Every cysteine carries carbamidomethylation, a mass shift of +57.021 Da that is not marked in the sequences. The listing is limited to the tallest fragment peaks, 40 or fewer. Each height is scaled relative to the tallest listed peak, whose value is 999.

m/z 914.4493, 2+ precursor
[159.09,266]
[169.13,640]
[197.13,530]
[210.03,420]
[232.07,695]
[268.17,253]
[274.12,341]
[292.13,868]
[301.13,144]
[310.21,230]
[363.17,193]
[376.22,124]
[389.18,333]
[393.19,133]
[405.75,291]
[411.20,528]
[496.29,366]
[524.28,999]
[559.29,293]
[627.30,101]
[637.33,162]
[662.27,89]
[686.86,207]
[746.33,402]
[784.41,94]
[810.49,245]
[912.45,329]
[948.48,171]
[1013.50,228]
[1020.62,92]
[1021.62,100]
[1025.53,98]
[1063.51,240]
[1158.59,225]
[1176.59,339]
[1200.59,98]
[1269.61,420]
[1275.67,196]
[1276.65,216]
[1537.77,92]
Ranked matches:
1. ATTHIPYQLEDPVACL: very strong
PTMs: only the fixed ones; Calculated mass: 1826.8873 Da; Matched intensity: 45%; Bond coverage: 8 of 15; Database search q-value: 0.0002; Neutral mass: 1826.884 Da; Stretches of unproven order: A1-H4, P6-Y7, E10-D11, P12-V13, C15-L16
Peak labels: 292.13: y2 | 363.17: y3 | 559.29: y5 | 411.20: b4 | 524.28: b5 | 784.41: b7 | 912.45: b8 | 1025.53: b9 | 1269.61: b11 | 274.12: y2-H2O | 393.19: b4-H2O | 496.29: a5 | 268.17: internal PVA | 389.18: internal PYQ

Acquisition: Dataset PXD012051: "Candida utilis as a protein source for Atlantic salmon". The analysed material came from Salmo salar. Atlantic salmon were fed a fishmeal control diet or diets with soybean meal and/or Candida utilis yeast to study distal intestine responses and plasma proteome changes. Plasma from four fish per diet (fishmeal, soybean meal, soybean meal plus 200 g/kg C. utilis, fishmeal plus 200 g/kg C. utilis) was sampled after 30 days of feeding and analysed by label-free proteomics. Recorded for this sample: material: blood plasma. The digest was prepared with trypsin. The experiment used Q Exactive as its mass spectrometer.